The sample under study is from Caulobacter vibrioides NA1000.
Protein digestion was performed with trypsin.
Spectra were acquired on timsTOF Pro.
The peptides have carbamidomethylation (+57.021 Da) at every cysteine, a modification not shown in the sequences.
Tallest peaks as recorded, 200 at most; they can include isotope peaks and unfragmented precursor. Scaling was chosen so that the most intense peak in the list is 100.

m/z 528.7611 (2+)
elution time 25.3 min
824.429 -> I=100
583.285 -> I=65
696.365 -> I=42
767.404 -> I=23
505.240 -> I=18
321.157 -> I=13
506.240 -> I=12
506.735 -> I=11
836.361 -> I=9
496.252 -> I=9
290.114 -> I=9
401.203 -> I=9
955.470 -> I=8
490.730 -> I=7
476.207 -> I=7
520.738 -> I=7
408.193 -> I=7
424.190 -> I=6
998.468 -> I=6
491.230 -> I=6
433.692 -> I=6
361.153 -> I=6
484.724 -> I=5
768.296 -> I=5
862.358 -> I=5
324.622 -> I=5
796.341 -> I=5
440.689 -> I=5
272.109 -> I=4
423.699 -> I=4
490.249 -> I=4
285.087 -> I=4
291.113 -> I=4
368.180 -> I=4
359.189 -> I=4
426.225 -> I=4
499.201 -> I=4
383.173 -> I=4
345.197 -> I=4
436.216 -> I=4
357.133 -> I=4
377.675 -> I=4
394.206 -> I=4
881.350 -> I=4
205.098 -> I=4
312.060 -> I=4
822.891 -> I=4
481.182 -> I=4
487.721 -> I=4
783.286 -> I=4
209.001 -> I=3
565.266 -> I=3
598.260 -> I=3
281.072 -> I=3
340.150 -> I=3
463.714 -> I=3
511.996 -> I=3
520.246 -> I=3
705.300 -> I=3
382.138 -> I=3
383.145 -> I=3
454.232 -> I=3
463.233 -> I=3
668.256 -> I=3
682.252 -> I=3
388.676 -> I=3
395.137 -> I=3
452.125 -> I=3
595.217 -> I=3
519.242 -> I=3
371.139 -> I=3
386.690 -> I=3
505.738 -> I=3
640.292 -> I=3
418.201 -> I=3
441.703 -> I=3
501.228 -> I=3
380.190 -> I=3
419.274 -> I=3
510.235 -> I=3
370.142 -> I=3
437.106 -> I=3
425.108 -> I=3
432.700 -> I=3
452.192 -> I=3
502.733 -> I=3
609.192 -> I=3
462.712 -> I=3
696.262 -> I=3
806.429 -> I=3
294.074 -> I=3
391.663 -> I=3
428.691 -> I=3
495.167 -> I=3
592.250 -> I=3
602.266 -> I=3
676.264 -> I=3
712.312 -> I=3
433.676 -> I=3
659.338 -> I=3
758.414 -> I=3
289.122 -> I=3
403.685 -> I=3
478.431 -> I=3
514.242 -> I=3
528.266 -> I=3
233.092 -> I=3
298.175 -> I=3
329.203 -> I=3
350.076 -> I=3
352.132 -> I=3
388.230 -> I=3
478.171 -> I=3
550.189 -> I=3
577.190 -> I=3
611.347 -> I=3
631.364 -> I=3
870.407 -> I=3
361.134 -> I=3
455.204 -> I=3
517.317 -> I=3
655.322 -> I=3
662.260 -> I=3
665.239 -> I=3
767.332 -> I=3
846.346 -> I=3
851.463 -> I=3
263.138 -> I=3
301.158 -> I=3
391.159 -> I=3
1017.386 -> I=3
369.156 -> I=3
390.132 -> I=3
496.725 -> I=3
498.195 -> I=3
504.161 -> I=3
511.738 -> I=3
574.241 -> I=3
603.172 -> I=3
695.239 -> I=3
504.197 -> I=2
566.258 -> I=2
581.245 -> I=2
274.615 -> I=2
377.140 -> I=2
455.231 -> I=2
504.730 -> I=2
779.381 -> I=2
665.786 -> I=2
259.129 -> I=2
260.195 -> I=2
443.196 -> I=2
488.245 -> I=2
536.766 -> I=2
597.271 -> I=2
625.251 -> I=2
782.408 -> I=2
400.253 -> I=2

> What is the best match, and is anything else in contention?
TMGALSASYR
Assignment confidence: near certain, 99%

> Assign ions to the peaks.
a2 at 205.098, b2 at 233.092, b3-H2O at 272.109, b3 at 290.114, y2-NH3 at 321.157, b4 at 361.153, y3-NH3 at 408.193, y4 at 496.252, parent-NH3²⁺ at 520.246, y5-H2O at 565.266, y5-NH3 at 566.258, y5 at 583.285, y6 at 696.365, y7 at 767.404, y8-H2O at 806.429, y8 at 824.429, y9 at 955.470